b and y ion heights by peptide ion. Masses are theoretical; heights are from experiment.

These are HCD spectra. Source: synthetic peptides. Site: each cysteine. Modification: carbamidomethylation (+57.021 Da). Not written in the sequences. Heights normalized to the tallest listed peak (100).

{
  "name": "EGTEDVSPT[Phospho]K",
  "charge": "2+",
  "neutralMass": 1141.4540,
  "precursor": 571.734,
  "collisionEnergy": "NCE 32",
  "ms2": [[147.113, 17.0, "y1"], [187.071, 17.0, "b2"], [288.119, 8.0, "b3"], [425.180, 35.0, "y3"], [512.212, 100.0, "y4"], [611.280, 33.0, "y5"], [726.307, 59.0, "y6"], [855.350, 19.0, "y7"], [956.397, 10.0, "y8"], [1013.419, 8.0, "y9"]]
}

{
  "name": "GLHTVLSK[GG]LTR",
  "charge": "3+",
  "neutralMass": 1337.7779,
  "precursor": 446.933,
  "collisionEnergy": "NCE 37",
  "ms2": [[171.113, 7.0, "b2"], [175.119, 60.0, "y1"], [276.167, 56.0, "y2"], [308.172, 28.0, "b3"], [389.251, 100.0, "y3"], [409.219, 29.0, "b4"], [416.256, 14.0, "y6 2+"], [508.288, 22.0, "b5"], [621.372, 10.0, "b6"], [631.389, 12.0, "y4"], [718.421, 29.0, "y5"], [831.505, 8.0, "y6"], [1031.621, 7.0, "y8"]]
}

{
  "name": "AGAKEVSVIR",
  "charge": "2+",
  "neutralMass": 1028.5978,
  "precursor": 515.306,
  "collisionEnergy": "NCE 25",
  "ms2": [[129.066, 4.0, "b2"], [175.119, 22.0, "y1"], [200.103, 7.0, "b3"], [288.203, 5.0, "y2"], [328.198, 19.0, "b4"], [387.271, 5.0, "y3"], [415.758, 54.0, "y7 2+"], [451.277, 40.0, "y8 2+"], [457.241, 29.0, "b5"], [474.303, 41.0, "y4"], [479.788, 41.0, "y9 2+"], [556.309, 19.0, "b6"], [573.372, 63.0, "y5"], [643.341, 3.0, "b7"], [702.414, 100.0, "y6"], [742.409, 8.0, "b8"], [830.509, 13.0, "y7"], [855.493, 10.0, "b9"], [901.547, 3.0, "y8"]]
}

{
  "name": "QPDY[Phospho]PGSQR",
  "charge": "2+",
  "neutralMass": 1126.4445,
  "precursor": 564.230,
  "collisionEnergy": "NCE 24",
  "ms2": [[175.119, 4.0, "y1"], [303.178, 4.0, "y2"], [390.210, 2.0, "y3"], [447.231, 3.0, "y4"], [451.674, 7.0, "y7 2+"], [500.200, 4.0, "y8 2+"], [544.284, 100.0, "y5"], [787.313, 3.0, "y6"], [902.340, 5.0, "y7"]]
}

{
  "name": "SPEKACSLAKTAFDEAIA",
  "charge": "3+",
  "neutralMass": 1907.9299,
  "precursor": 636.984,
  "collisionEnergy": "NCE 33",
  "ms2": [[185.092, 22.0, "b2"], [203.139, 60.0, "y2"], [314.135, 28.0, "b3"], [380.668, 4.0, "b7 2+"], [437.210, 6.0, "b8 2+"], [442.230, 20.0, "b4"], [472.729, 3.0, "b9 2+"], [513.267, 29.0, "b5"], [536.776, 5.0, "b10 2+"], [587.300, 11.0, "b11 2+"], [622.819, 27.0, "b12 2+"], [673.297, 24.0, "b6"], [696.353, 27.0, "b13 2+"], [736.351, 14.0, "y7"], [753.867, 100.0, "b14 2+"], [760.329, 18.0, "b7"], [798.409, 7.0, "y15 2+"], [818.388, 85.0, "b15 2+"], [853.906, 86.0, "b16 2+"], [873.413, 34.0, "b8"], [944.451, 54.0, "b9"], [1072.546, 15.0, "b10"], [1173.593, 6.0, "b11"], [1244.630, 7.0, "b12"]]
}

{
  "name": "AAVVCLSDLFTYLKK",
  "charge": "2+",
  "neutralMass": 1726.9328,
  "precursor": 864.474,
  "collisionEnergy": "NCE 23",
  "ms2": [[143.081, 7.0, "b2"], [147.113, 23.0, "y1"], [242.150, 100.0, "b3"], [275.208, 27.0, "y2"], [341.218, 53.0, "b4"], [388.292, 23.0, "y3"], [501.249, 35.0, "b5"], [551.355, 19.0, "y4"], [614.333, 40.0, "b6"], [652.403, 29.0, "y5"], [694.368, 42.0, "y11 2+"], [701.365, 15.0, "b7"], [743.902, 94.0, "y12 2+"], [793.437, 60.0, "y13 2+"], [799.471, 25.0, "y6"], [816.392, 30.0, "b8"], [828.955, 3.0, "y14 2+"], [912.555, 44.0, "y7"], [929.476, 15.0, "b9"], [1027.582, 31.0, "y8"], [1076.544, 9.0, "b10"], [1114.614, 75.0, "y9"], [1177.592, 7.0, "b11"], [1227.698, 51.0, "y10"], [1340.656, 4.0, "b12"], [1387.729, 65.0, "y11"], [1453.740, 7.0, "b13"], [1486.797, 19.0, "y12"]]
}

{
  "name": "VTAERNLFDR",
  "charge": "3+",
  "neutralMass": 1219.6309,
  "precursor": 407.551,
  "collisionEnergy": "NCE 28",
  "ms2": [[175.119, 10.0, "y1"], [201.123, 4.0, "b2"], [290.146, 1.0, "y2"], [410.725, 4.0, "y6 2+"], [437.214, 3.0, "y3"], [475.246, 5.0, "y7 2+"], [510.765, 67.0, "y8 2+"], [550.298, 1.0, "y4"], [561.289, 100.0, "y9 2+"], [664.341, 2.0, "y5"]]
}

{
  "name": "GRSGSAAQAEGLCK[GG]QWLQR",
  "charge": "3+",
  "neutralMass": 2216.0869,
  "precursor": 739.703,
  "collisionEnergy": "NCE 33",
  "ms2": [[175.119, 52.0, "y1"], [214.130, 5.0, "b2"], [258.630, 2.0, "b6 2+"], [294.148, 29.0, "b7 2+"], [301.162, 3.0, "b3"], [303.178, 66.0, "y2"], [358.183, 35.0, "b4"], [393.696, 26.0, "b9 2+"], [416.262, 70.0, "y3"], [445.215, 7.0, "b5"], [458.218, 8.0, "b10 2+"], [486.728, 5.0, "b11 2+"], [516.253, 55.0, "b6"], [543.270, 2.0, "b12 2+"], [566.788, 23.0, "y7 2+"], [587.290, 93.0, "b7"], [602.341, 100.0, "y4"], [623.330, 6.0, "y8 2+"], [651.840, 4.0, "y9 2+"], [715.348, 93.0, "b8"], [716.362, 34.0, "y10 2+"], [730.399, 100.0, "y5"], [744.355, 5.0, "b14 2+"], [786.385, 48.0, "b9"], [808.384, 5.0, "b15 2+"], [901.424, 5.0, "b16 2+"], [915.428, 52.0, "b10"], [957.966, 3.0, "b17 2+"], [972.449, 81.0, "b11"], [1085.533, 36.0, "b12"], [1132.568, 89.0, "y7"], [1302.674, 49.0, "y9"], [1431.716, 22.0, "y10"], [1487.702, 2.0, "b14"], [1502.753, 12.0, "y11"]]
}

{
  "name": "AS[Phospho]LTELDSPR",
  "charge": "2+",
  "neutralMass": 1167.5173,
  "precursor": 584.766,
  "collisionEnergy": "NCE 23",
  "ms2": [[175.119, 2.0, "y1"], [239.043, 12.0, "b2"], [272.172, 19.0, "y2"], [352.127, 4.0, "b3"], [359.204, 56.0, "y3"], [409.206, 9.0, "y7 2+"], [453.174, 4.0, "b4"], [465.748, 4.0, "y8 2+"], [474.231, 80.0, "y4"], [549.247, 2.0, "y9 2+"], [582.217, 5.0, "b5"], [587.315, 82.0, "y5"], [716.357, 80.0, "y6"], [810.328, 5.0, "b7"], [817.405, 100.0, "y7"], [897.360, 2.0, "b8"], [930.489, 18.0, "y8"]]
}

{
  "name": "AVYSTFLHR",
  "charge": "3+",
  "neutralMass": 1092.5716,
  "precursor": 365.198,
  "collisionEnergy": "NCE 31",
  "ms2": [[156.593, 4.0, "y2 2+"], [171.113, 45.0, "b2"], [175.119, 88.0, "y1"], [213.135, 7.0, "y3 2+"], [286.669, 17.0, "y4 2+"], [312.178, 74.0, "y2"], [337.193, 37.0, "y5 2+"], [380.709, 21.0, "y6 2+"], [425.262, 94.0, "y3"], [462.240, 4.0, "y7 2+"], [572.330, 75.0, "y4"], [673.378, 76.0, "y5"], [760.410, 100.0, "y6"], [923.473, 3.0, "y7"]]
}

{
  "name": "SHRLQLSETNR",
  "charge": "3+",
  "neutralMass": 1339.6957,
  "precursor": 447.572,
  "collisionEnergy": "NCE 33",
  "ms2": [[175.119, 17.0, "y1"], [191.103, 8.0, "b3 2+"], [225.098, 23.0, "b2"], [247.645, 4.0, "b4 2+"], [289.162, 11.0, "y2"], [311.675, 71.0, "b5 2+"], [368.217, 16.0, "b6 2+"], [381.199, 14.0, "b3"], [390.210, 41.0, "y3"], [411.733, 6.0, "b7 2+"], [424.217, 2.0, "y7 2+"], [476.254, 3.0, "b8 2+"], [494.283, 13.0, "b4"], [519.252, 41.0, "y4"], [558.810, 59.0, "y9 2+"], [606.284, 100.0, "y5"], [622.342, 42.0, "b5"], [627.339, 17.0, "y10 2+"], [719.368, 32.0, "y6"], [735.426, 6.0, "b6"], [822.458, 2.0, "b7"], [847.427, 3.0, "y7"], [951.501, 1.0, "b8"], [960.511, 3.0, "y8"]]
}

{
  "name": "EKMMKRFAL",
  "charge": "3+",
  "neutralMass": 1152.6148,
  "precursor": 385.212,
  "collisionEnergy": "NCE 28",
  "ms2": [[132.102, 82.0, "y1"], [203.139, 9.0, "y2"], [258.145, 3.0, "b2"], [317.705, 10.0, "y5 2+"], [383.226, 35.0, "y6 2+"], [389.185, 6.0, "b3"], [402.715, 2.0, "b6 2+"], [448.746, 92.0, "y7 2+"], [476.249, 12.0, "b7 2+"], [506.309, 34.0, "y4"], [511.767, 100.0, "b8 2+"], [512.793, 29.0, "y8 2+"], [634.404, 39.0, "y5"], [765.444, 40.0, "y6"], [896.484, 8.0, "y7"]]
}